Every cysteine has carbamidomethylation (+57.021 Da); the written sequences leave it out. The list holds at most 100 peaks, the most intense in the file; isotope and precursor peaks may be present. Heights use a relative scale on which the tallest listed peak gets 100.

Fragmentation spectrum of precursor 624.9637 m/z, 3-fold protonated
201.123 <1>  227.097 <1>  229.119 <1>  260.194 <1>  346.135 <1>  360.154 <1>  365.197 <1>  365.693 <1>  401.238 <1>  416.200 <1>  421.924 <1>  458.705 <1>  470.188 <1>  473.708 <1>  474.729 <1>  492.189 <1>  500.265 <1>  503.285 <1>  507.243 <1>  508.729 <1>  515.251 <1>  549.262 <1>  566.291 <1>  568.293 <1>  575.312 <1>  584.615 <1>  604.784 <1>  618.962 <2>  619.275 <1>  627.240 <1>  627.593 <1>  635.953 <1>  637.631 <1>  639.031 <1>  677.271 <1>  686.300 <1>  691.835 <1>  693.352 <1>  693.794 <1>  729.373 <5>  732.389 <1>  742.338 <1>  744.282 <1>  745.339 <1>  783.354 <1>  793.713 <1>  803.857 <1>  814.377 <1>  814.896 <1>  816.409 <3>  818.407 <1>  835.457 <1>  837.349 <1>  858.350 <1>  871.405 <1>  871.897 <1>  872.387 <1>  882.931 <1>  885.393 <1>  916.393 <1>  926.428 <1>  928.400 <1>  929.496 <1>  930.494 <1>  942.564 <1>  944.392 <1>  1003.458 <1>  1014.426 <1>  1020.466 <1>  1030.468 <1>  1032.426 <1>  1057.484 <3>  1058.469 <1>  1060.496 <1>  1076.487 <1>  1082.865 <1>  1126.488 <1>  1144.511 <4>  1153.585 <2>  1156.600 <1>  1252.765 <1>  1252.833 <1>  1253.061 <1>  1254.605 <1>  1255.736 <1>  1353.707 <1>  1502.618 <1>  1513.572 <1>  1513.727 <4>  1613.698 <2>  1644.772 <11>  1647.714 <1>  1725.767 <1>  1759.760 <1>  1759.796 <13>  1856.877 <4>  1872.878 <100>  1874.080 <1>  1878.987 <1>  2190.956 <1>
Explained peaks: 260.194 is y2 +IK; 503.285 is y4 +QD; 729.373 is y6 +PE; 365.197 is y6++; 816.409 is y7 +S; 929.496 is y8 +L; 1153.585 is y10 +HS; 1353.707 is y11 +K[Lactyl]; 1513.727 is y12 +C; 1644.772 is y13 +M; 1759.796 is y14 +D; 229.119 is b2 +ID; 360.154 is b3 +M; 944.392 is b7; 1057.484 is b8 +L; 1144.511 is b9 +S; 1613.698 is b13; 568.293 is y10-H2O++; 814.377 is y13-NH3++; 871.405 is y14-H2O++; 871.897 is y14-NH3++; 1126.488 is b9-H2O; 201.123 is a2; 618.962 is parent-H2O+++; 1872.878 is parent; 470.188 is PEQD internal
Best hit: IDMCK[Lactyl]HSLSPEQDIK (confidence 0.90)
Mods: lactylation on K5 | Chemical formula: C78H129N21O28S2 | Theoretical neutral mass: 1871.8757 Da | Bonds covered: 10 of 14 | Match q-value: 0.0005 | Precursor neutral mass: 1871.869 Da

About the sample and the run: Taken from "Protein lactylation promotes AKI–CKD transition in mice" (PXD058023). The sample comes from Mus musculus. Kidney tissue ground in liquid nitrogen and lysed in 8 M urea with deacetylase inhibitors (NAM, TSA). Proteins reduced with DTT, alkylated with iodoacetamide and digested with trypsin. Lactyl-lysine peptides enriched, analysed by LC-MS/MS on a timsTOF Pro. Digestion enzyme: trypsin. Mass spectrometer used: timsTOF Pro. Peaks come from MaxQuant's processed lists, in which most multiply charged fragments are given as 1+.